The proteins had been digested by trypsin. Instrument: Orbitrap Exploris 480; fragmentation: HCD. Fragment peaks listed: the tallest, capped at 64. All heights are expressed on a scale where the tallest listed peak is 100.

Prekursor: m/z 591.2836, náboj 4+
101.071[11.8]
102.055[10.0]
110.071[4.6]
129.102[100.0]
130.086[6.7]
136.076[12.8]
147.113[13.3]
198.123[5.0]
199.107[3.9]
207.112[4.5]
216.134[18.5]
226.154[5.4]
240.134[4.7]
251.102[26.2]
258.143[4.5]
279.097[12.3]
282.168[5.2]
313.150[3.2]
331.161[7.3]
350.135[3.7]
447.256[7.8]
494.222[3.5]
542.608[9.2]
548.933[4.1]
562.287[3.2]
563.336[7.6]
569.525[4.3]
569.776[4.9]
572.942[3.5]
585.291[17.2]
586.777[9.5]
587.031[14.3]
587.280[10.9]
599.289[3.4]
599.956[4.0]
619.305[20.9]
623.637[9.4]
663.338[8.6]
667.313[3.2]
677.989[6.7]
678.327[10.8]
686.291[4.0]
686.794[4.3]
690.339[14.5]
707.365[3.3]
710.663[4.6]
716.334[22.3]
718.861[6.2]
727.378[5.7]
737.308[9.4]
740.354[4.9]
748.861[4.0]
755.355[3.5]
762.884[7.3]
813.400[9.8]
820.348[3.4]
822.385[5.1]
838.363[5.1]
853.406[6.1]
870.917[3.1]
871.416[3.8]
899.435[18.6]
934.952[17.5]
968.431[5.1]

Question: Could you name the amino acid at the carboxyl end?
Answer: K, that is, lysine.

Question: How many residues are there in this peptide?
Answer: 22 residues.

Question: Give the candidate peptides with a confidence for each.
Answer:
1. SKDYAGDTAQKTKDYAGDTAQK (confidence 99%)

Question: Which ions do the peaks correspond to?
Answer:
* 129.102 = y1-H2O
* 251.102 = int(DY-CO)
* 716.334 = y20+++
* 619.305 = y6
* 899.435 = y17++
* 216.134 = b2
* 934.952 = y18++
* 690.339 = y7
* 587.031 = precursor-NH3++++
* 147.113 = y1
* 136.076 = immonium Y
* 279.097 = int(DY)
* 101.071 = immonium Q
* 587.280 = precursor-NH3++++ M+1
* 678.327 = y19+++ M+1
* 813.400 = y15++
* 586.777 = precursor-H2O++++
* 737.308 = b7
* 623.637 = y18+++
* 542.608 = y15+++
* 663.338 = y12++
* 447.256 = y4
* 331.161 = b3
* 762.884 = y14++
* 677.989 = y19+++
* 130.086 = y1-NH3
* 718.861 = y13-NH3++
* 853.406 = y8
* 838.363 = b8
* 968.431 = y9
* 198.123 = b2-H2O
* 569.776 = y21++++ M+1
* 258.143 = y2-NH3
* 569.525 = y21++++
* 599.956 = y17+++
* 199.107 = b2-NH3
* 871.416 = y16++ M+1
* 350.135 = int(DYA)
* 494.222 = b4
* 755.355 = b14++
* 820.348 = b8-H2O
* 599.289 = y11++
* 562.287 = y5
* 313.150 = b3-H2O
* 870.917 = y16++